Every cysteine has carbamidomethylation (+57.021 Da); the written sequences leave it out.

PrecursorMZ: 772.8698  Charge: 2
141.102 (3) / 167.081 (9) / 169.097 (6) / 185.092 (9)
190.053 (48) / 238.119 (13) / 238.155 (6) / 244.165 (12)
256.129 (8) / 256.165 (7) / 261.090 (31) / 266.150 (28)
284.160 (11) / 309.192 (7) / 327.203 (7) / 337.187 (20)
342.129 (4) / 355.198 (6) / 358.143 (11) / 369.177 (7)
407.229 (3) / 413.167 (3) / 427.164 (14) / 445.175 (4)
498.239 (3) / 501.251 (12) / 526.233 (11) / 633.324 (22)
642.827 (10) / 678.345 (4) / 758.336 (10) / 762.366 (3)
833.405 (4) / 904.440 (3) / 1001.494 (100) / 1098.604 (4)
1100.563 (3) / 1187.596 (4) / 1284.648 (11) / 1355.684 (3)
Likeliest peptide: [+42.0106]-M[+15.9949]APSVPAAEPEYPK
P(correct): 99%
Modifications: acetylation on the N-terminus and oxidation on M1
Molecular formula: C69H105N15O23S
Calculated monoisotopic mass: 1543.7228 Da
Precursor error: +1.4 ppm
Matched intensity: 85%
Cleavages seen: 11 of 13
Protein's organism: Homo sapiens
Neutral mass: 1543.725 Da
Residues whose order the peaks leave open: P10-E11, P13-K14
Interpreted peaks:
| m/z | ion |
|---|---|
| 141.102 | AP-28 internal |
| 167.081 | PS-18 internal |
| 169.097 | AP internal |
| 185.092 | PS internal |
| 190.053 | b1 |
| 238.119 | APS-18 internal |
| 244.165 | y2 |
| 256.129 | APS internal |
| 261.090 | b2 |
| 266.150 | PSV-18 internal |
| 284.160 | PSV internal |
| 355.198 | APSV internal |
| 358.143 | b3 |
| 369.177 | PAAE internal |
| 407.229 | y3 |
| 427.164 | b4-18 |
| 445.175 | b4 |
| 501.251 | y9(2+) |
| 526.233 | b5-18 |
| 633.324 | y5 |
| 642.827 | y12(2+) |
| 678.345 | y13(2+) |
| 762.366 | y6 |
| 833.405 | y7 |
| 904.440 | y8 |
| 1001.494 | y9 |
| 1100.563 | y10 |
| 1187.596 | y11 |
| 1284.648 | y12 |
| 1355.684 | y13 |

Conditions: Taxon: Homo sapiens. Sample conditions: material: cells; strain: 143B.TK- and its rho0 derivative (mixed); method: SILAC labelling, Q Exactive; silac mix: rho0 cells versus parental 143B.TK- cells. Enzyme used for proteolysis: trypsin. Frag. method: HCD.